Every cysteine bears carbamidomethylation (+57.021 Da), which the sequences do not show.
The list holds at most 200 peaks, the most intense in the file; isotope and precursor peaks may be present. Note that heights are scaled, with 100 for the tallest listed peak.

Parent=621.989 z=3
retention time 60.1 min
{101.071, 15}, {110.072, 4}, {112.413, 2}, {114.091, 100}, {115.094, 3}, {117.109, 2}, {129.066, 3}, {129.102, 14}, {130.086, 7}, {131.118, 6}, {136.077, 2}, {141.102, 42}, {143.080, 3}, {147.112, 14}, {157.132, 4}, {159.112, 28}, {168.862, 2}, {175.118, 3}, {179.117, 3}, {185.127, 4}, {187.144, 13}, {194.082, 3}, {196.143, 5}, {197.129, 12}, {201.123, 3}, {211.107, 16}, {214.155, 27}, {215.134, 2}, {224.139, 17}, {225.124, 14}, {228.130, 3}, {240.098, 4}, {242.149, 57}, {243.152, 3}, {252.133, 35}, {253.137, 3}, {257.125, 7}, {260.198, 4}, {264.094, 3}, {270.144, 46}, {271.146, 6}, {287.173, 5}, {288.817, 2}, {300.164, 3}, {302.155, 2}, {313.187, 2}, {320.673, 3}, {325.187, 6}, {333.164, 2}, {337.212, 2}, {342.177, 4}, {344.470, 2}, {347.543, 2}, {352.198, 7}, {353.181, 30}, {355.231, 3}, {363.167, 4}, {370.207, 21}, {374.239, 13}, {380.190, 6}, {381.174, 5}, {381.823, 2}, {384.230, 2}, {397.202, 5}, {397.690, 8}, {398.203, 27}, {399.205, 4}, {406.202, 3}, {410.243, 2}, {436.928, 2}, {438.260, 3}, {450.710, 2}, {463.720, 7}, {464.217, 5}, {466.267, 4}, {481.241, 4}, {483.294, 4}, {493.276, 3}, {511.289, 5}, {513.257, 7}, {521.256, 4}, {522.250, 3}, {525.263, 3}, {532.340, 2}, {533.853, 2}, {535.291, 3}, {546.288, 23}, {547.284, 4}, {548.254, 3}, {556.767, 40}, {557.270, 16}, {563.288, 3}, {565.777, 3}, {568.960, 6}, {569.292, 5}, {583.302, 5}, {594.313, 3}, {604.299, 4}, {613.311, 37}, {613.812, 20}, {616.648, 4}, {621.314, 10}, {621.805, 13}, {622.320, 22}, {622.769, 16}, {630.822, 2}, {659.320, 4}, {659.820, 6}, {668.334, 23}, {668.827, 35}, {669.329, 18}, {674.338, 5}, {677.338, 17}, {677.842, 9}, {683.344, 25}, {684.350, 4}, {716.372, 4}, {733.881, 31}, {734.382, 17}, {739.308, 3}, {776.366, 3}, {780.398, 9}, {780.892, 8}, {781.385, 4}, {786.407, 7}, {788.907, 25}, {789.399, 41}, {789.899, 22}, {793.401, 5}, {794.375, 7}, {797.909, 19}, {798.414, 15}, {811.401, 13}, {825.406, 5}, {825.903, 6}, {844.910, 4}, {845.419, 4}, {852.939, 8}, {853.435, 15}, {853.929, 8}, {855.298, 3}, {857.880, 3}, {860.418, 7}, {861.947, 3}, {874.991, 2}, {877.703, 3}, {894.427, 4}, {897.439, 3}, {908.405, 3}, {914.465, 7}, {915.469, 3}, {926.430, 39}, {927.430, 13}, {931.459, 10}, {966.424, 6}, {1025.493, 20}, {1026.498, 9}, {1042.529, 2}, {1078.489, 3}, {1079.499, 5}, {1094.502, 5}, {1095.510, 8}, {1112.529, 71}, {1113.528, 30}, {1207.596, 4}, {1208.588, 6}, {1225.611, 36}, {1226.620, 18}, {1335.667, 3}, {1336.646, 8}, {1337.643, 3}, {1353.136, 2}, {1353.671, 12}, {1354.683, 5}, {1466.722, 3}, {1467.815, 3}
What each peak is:
114.091  a1+
1112.529  y10+
242.149  a2+
270.144  b2+
789.399  y14-NH3++
556.767  y10++
926.430  y8+
613.311  y11++
1225.611  y11+
668.827  y12-NH3++
252.133  b2-H2O+
733.881  y13++
1113.528  y10+ 13C
398.203  b3+
788.907  y14-H2O++
683.344  y6+
668.334  y12-H2O++
546.288  y5+
789.899  y14-NH3++ 13C
370.207  a3+
1025.493  y9+
613.812  y11++ 13C
797.909  y14++
669.329  y12-NH3++ 13C
1226.620  y11+ 13C
677.338  y12++
734.382  y13++ 13C
557.270  y10++ 13C
101.071  imm Q
853.435  y15-NH3++
798.414  y14++ 13C
129.102  y1-H2O+
147.112  y1+
374.239  y3+
927.430  y8+ 13C
811.401  y7+
1353.671  y12+
1026.498  y9+ 13C
677.842  y12++ 13C
853.929  y15-NH3++ 13C
397.690  y7-NH3++
1336.646  y12-NH3+
852.939  y15-H2O++
1095.510  y10-NH3+
794.375  y7-NH3+
463.720  y8++
513.257  y9++
130.086  y1-NH3+
257.125  QQ internal
380.190  b3-H2O+
1208.588  y11-NH3+
271.146  b2+ 13C
511.289  b4+
397.202  y7-H2O++
381.174  b3-NH3+
793.401  y7-H2O+
1354.683  y12+ 13C
684.350  y6+ 13C
1207.596  y11-H2O+
260.198  y2+
110.072  imm H
342.177  y6++
483.294  a4+
604.299  y11-H2O++
399.205  b3+ 13C
1337.643  y12-NH3+ 13C
115.094  a1+ 13C
493.276  b4-H2O+
548.254  y10-NH3++
243.152  a2+ 13C
406.202  y7++
1335.667  y12-H2O+
355.231  LQI internal
861.947  y15++
201.123  IS internal
253.137  b2-H2O+ 13C
Candidate: [+42.0106]-VQQLQISVDQHGDNLK, 0.99
Mods: acetylation on the N-terminus | Molecular formula: C79H130N24O28 | Theoretical neutral mass: 1862.9486 Da | Matched intensity: 68% | Backbone bonds with an ion: 14 of 15 | Protein: Keratin, type II cytoskeletal 4 (KRT4, P19013) | Position in protein: 334-349 | Order not fixed by the main ion series: G12-D13

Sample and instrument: Biological source: Homo sapiens. The digestion used trypsin. Fragmented by HCD.